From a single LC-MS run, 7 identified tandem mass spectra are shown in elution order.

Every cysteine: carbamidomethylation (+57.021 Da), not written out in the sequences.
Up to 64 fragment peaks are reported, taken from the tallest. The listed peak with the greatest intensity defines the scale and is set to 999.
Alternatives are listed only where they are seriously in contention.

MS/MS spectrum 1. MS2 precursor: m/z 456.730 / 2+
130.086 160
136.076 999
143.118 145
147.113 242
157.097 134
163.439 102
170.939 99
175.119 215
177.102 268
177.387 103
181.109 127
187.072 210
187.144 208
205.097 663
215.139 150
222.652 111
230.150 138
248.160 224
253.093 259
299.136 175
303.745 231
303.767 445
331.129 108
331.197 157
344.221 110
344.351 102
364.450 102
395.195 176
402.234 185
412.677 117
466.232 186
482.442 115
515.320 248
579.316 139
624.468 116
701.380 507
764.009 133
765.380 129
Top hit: FGELAM(ox)TK - very strong
Modifications: oxidation on M6
Order taken from the database: none
Explained peaks: {"y1-NH3": 130.09, "y1": 147.11, "a2": 177.10, "b2": 205.10, "y2-H2O": 230.15, "y2": 248.16, "y3-CH4SO": 331.20, "y3": 395.20, "y4-CH4SO": 402.23, "y4": 466.23, "y5-CH4SO": 515.32, "y5": 579.32, "y7-CH4SO": 701.38, "y7": 765.38}

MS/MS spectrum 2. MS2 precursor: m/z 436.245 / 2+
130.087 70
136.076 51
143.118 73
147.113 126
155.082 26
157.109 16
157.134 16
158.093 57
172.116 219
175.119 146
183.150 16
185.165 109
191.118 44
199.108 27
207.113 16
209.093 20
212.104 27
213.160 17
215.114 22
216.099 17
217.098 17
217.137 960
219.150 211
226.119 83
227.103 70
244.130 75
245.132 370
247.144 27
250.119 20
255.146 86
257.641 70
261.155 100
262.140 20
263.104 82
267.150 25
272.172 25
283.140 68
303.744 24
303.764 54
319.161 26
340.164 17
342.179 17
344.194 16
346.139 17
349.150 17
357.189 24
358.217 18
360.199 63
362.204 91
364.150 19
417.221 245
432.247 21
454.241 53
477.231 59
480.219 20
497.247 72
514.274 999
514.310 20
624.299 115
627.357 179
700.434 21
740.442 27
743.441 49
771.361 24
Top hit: MLLPGGAGR - very strong
Modifications: none
From protein: Olfactomedin like 1 (OLFML1, F6QLR9)
Protein's organism: Equus caballus
Order taken from the database: G6-G8
Explained peaks: {"int. PG": 155.08, "y1-H2O": 157.11, "y1-NH3": 158.09, "y1": 175.12, "int. PGG": 212.10, "y2-NH3": 215.11, "a2": 217.14, "b2": 245.13, "y6++": 257.64, "int. PGGA": 283.14, "int. PGGAG": 340.16, "b3": 358.22, "y4": 360.20, "y5": 417.22, "y6-NH3": 497.25, "y6": 514.27, "y7": 627.36, "y8": 740.44}

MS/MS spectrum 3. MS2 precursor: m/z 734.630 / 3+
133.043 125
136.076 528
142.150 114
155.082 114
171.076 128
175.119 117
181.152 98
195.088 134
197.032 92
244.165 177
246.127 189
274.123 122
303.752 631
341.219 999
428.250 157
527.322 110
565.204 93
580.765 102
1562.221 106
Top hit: CICNEGYTGEDCSEVSPPK - strong
Modifications: only the fixed ones
From protein: Tenascin (TNC, A0A3Q2HD92)
Protein's organism: Equus caballus
Order taken from the database: C1-I2, C3-E14, P18-K19
Explained peaks: {"a1": 133.04, "Y immonium": 136.08, "y2": 244.17, "a2": 246.13, "b2": 274.12, "y3": 341.22, "y4": 428.25, "y5": 527.32}

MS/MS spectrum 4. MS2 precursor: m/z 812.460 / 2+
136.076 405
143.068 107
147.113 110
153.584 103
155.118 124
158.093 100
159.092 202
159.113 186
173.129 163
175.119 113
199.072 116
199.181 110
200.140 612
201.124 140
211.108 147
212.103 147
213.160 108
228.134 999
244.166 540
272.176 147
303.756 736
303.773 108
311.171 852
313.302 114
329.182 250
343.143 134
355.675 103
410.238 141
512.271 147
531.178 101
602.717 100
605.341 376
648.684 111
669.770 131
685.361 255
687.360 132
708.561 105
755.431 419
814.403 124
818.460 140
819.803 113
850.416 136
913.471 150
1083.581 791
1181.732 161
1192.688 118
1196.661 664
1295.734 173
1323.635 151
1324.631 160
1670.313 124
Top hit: VQTVLGLVEPNELGR - very strong
Modifications: none
From protein: N-acetyltaurine hydrolase (PTER, A0A3Q2GT70)
Protein's organism: Equus caballus
Order taken from the database: V1-Q2, G6-L7, P10-G14
Explained peaks: {"y1-NH3": 158.09, "int. TV-CO": 173.13, "y1": 175.12, "a2": 200.14, "int. TV": 201.12, "b2-NH3": 211.11, "int. PN": 212.10, "int. VL": 213.16, "b2": 228.13, "b3-H2O": 311.17, "b3": 329.18, "b4-H2O": 410.24, "y6": 685.36, "y7": 814.40, "y8": 913.47, "y10": 1083.58, "y11": 1196.66, "y12": 1295.73}

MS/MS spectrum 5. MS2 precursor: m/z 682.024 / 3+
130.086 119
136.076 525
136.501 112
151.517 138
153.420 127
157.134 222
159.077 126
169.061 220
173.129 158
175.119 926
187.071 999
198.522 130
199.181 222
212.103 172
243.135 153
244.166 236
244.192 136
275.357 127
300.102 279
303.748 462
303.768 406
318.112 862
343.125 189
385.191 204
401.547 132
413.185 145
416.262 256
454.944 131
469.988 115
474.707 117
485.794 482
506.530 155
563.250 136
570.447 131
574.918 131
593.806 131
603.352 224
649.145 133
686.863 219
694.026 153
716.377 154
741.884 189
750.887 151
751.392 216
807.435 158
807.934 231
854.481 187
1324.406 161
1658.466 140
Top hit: EGMLLQATDDVLRGELQR - strong
Modifications: none
From protein: Pentraxin-related protein PTX3 (PTX3, A0A3Q2LN10)
Protein's organism: Equus caballus
Order taken from the database: E1-G2, A7-D10, V11-E15, L16-Q17
Explained peaks: {"a2": 159.08, "b2-H2O": 169.06, "y1": 175.12, "b2": 187.07, "int. EL": 243.14, "b3-H2O": 300.10, "b3": 318.11, "b4-H2O": 413.19, "y3": 416.26, "y8++": 485.79, "y12++": 686.86, "y13-H2O++": 741.88, "y13++": 750.89, "y13++ M+1": 751.39, "y14++": 807.44, "y14++ M+1": 807.93, "y7-NH3": 854.48}

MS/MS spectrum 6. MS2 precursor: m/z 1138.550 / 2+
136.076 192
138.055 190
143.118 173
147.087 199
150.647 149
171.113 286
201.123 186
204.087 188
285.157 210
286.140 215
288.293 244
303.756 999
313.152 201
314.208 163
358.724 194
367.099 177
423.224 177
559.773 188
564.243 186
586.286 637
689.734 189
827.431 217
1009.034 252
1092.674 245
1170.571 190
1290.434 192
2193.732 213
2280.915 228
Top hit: GLDPTNMTYLTNQAAVYFEK - strong
Modifications: none
From protein: Stress-induced-phosphoprotein 1 (STIP1, F7E1X2)
Protein's organism: Equus caballus
Order taken from the database: G1-L2, P4-L10, T11-Q13, A14-V16, F18-K20
Explained peaks: {"Y immonium": 136.08, "a2": 143.12, "b2": 171.11, "b3": 286.14, "int. PTN": 313.15, "y3": 423.22, "y4": 586.29, "y7": 827.43, "y10": 1170.57}

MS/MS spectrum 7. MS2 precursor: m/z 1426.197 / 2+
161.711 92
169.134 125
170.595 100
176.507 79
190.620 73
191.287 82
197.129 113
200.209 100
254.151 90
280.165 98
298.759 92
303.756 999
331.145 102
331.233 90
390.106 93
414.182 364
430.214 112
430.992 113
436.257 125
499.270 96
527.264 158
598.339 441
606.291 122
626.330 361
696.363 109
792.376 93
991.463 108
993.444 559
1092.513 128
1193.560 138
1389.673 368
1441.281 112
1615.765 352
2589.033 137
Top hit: VPVGCLVSNYFPEPVTVSWNCDALK - strong
Modifications: only the fixed ones
From protein: Immunoglobulin heavy constant mu (IGHM, H9GZQ9)
Protein's organism: Equus caballus
Order taken from the database: V1-P2, V3-L6, V7-F11, P12-E13, P14-V15, S18-N20, C21-D22, A23-K25
Explained peaks: {"a2": 169.13, "b2": 197.13, "int. PVG": 254.15, "int. GCL": 331.15, "y3": 331.23, "int. NCD": 390.11, "int. PVGC": 414.18, "int. VGCL": 430.21, "int. PVGCL": 527.26, "a6": 598.34, "y5": 606.29, "b6": 626.33, "y8": 993.44, "y9": 1092.51, "y10": 1193.56, "y12": 1389.67, "y14": 1615.77}

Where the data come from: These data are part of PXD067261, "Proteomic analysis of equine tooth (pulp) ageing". The sample analysed here came from Equus caballus. Conditions of this sample: material: dental pulp of cheek tooth; extract: guanidine hydrochloride extract. Proteins were proteolysed with trypsin. Instrument for these spectra: Q Exactive HF.